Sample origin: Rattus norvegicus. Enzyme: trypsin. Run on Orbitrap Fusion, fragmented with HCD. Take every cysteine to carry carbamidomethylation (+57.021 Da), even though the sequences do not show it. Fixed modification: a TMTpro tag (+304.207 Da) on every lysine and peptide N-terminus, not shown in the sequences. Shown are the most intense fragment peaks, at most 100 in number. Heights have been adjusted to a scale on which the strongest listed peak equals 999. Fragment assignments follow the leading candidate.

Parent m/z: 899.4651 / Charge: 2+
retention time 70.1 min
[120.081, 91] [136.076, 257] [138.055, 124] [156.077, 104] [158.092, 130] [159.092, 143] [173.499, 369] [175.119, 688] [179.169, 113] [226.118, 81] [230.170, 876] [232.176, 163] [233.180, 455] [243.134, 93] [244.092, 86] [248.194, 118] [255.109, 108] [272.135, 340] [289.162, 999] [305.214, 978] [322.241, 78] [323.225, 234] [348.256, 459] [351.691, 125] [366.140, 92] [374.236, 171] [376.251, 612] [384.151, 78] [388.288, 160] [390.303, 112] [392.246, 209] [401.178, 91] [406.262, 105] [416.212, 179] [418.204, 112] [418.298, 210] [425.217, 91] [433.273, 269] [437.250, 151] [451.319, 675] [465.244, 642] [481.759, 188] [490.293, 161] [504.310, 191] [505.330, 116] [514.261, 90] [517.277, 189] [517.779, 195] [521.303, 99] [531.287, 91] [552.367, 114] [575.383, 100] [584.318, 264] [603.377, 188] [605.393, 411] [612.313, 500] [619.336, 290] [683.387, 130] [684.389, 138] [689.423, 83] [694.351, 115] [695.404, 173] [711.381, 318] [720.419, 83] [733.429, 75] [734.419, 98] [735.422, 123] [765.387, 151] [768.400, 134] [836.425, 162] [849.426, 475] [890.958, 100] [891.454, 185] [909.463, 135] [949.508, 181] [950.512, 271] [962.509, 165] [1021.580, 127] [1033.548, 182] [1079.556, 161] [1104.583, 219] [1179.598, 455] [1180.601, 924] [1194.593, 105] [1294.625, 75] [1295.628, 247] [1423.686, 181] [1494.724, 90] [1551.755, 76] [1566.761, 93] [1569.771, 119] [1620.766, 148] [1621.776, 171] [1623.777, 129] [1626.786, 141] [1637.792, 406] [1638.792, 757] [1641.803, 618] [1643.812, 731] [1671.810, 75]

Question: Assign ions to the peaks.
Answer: 175.12 -> y1, 289.16 -> y2, 418.20 -> y3, 531.29 -> y4, 694.35 -> y5, 765.39 -> y6, 836.43 -> y7, 949.51 -> y8, 1179.60 -> y10, 1294.63 -> y11, 376.25 -> b1, 504.31 -> b2, 619.34 -> b3, 849.43 -> b5, 962.51 -> b6, 1033.55 -> b7, 1104.58 -> b8, 158.09 -> y1-NH3, 272.14 -> y2-NH3, 401.18 -> y3-NH3, 514.26 -> y4-NH3, 348.26 -> a1, 890.96 -> prec-NH3++, 136.08 -> imm. Y, 305.21 -> tag ion, 891.45 -> prec-NH3++ iso1

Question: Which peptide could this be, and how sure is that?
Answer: AQDTELAAYLENR
Certainty: 0.99

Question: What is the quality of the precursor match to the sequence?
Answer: The m/z calculates to 899.4687, so the error is -4.0 ppm.

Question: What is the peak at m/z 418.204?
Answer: Identity of m/z 418.204: y3 - the last 3 residues (ENR), charge 1+.